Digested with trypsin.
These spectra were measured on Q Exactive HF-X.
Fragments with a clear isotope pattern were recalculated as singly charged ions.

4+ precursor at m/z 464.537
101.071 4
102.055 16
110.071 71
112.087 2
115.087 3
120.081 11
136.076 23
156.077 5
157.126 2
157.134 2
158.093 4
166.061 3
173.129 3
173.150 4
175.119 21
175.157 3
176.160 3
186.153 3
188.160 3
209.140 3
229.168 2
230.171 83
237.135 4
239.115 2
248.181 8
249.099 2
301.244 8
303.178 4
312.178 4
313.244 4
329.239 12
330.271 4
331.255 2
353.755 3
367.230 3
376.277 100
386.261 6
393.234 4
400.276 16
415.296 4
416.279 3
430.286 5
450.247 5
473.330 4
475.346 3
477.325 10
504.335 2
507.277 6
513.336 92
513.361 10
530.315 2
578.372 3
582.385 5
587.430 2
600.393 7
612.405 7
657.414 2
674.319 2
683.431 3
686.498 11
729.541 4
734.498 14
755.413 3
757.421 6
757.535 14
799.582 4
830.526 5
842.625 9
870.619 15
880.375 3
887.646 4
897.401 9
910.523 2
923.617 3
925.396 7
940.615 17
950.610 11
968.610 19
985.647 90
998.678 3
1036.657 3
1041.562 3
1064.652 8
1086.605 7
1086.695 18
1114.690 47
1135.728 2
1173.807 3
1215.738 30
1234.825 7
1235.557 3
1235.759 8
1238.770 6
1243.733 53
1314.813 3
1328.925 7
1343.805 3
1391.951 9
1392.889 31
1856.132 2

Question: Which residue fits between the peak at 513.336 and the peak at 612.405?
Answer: The match is valine (V): gap 99.069, residue mass 99.068.

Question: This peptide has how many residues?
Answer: 10 residues long.

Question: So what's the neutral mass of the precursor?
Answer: Mass (neutral) 1854.119 Da, computed as (m/z − 1.00728) × 4.

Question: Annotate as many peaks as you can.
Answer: 376.277 (y1), 513.336 (y2), 612.405 (y3), 329.239 (b1), 686.498 (b2), 757.535 (b3), 870.619 (b4), 985.647 (b5), 1114.690 (b6), 1243.733 (b7), 301.244 (a1), 729.541 (a3), 842.625 (a4), 1086.695 (a6), 1215.738 (a7), 209.140 (int. VH-CO), 237.135 (int. VH), 657.414 (int. K(tmt)ALD), 102.055 (imm E), 110.071 (imm H), 230.171 (intact tag)

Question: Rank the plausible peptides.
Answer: (tmt)-VK(tmt)ALDEEVHK(tmt) [0.99]

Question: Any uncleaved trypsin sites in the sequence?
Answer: The sequence shows 1: after K2.